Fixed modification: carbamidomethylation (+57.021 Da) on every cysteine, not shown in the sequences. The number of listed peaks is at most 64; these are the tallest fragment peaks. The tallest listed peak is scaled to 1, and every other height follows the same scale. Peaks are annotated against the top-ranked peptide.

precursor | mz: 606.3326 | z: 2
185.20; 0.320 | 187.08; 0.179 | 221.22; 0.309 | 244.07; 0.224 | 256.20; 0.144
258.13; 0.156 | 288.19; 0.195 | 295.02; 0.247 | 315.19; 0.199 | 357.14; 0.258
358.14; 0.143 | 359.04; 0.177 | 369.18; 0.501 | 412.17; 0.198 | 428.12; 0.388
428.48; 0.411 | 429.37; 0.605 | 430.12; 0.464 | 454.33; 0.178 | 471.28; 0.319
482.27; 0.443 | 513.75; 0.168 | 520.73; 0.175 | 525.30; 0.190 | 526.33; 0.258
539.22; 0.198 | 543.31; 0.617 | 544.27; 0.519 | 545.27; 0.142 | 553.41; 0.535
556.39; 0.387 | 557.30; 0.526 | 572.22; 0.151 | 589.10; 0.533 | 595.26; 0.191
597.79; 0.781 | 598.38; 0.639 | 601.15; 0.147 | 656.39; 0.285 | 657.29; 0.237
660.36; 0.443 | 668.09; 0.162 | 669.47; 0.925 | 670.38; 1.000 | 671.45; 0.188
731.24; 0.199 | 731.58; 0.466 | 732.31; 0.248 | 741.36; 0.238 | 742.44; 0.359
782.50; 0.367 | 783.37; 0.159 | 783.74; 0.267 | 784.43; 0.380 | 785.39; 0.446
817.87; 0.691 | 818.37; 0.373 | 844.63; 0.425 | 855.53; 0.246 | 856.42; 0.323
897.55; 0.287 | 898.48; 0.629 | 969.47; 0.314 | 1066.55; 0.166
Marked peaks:
556.39	y5
669.47	y6 +I
782.50	y7 +I
897.55	y8 +D
187.08	b2 +N[+0.9840]A
244.07	b3 +G
315.19	b4 +A
543.31	b6 +DI
656.39	b7 +I
784.43	b8 +Q
412.17	b5-H2O
525.30	b6-H2O
526.33	b6-NH3
783.37	y7 iso1
Sequence: N[+0.9840]AGADIIQPIAK
Assignment confidence: 95%
Modifications: deamidation on N1
Molecular formula: C53H90N14O18
Monoisotopic mass: 1210.6558 Da
Mass error: -4.2 ppm
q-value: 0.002
From protein: Transketolase (AB1Y20_001619, A0AB34K965)
Protein's organism: Prymnesium parvum
Observed mass: 1210.651 Da

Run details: The sample was sourced from Prymnesium parvum. Sample conditions: strain: 12B1; material: lyophilized cell pellet; extract: tryptic peptides (urea/SDS lysate). The protease here was trypsin. Instrument used: Orbitrap Fusion. Fragmentation used: CID. MS2 resolution: low (0.5 m/z tolerance).